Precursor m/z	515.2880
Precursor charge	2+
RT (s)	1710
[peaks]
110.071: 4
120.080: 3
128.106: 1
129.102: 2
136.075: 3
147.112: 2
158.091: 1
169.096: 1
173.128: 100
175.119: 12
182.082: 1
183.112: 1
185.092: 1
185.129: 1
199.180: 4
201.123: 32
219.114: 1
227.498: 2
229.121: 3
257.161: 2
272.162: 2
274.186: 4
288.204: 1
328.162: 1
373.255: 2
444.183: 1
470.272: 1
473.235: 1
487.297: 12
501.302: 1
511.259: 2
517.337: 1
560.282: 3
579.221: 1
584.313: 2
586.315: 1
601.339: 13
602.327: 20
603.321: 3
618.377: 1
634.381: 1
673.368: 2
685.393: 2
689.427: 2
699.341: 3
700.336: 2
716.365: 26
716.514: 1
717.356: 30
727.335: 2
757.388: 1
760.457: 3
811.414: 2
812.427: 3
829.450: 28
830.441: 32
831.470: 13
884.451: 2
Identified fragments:
m/z 175.119: y1 +R
m/z 274.186: y2 +V
m/z 373.255: y3 +V
m/z 487.297: y4 +N
m/z 601.339: y5 +N
m/z 716.365: y6 +D
m/z 829.450: y7 +L
m/z 201.123: b2 +SL
m/z 158.091: y1-NH3
m/z 257.161: y2-NH3
m/z 470.272: y4-NH3
m/z 584.313: y5-NH3
m/z 699.341: y6-NH3
m/z 812.427: y7-NH3
m/z 183.112: b2-H2O
m/z 173.128: a2
m/z 328.162: int NNV
Proposed peptides:
1. SLLDNNVVR (very strong)
Mods: none; Elemental formula: C43H76N14O15; Calculated mass: 1028.5615 Da; Mass error: -0.0 ppm; Explained intensity: 60%; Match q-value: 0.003; Source protein: BPI fold containing family A, member 2C (BSP30C, Q0PH99); Location: 20-28; Neutral mass: 1028.561 Da; Cleavage: one end was not made by the enzyme

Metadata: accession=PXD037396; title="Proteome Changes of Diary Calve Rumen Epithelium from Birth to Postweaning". Sample: Bos taurus. The sample: strain: Holstein; material: rumen epithelium. Enzyme used for proteolysis: trypsin. Mass spectrometer Q Exactive HF, fragmentation HCD.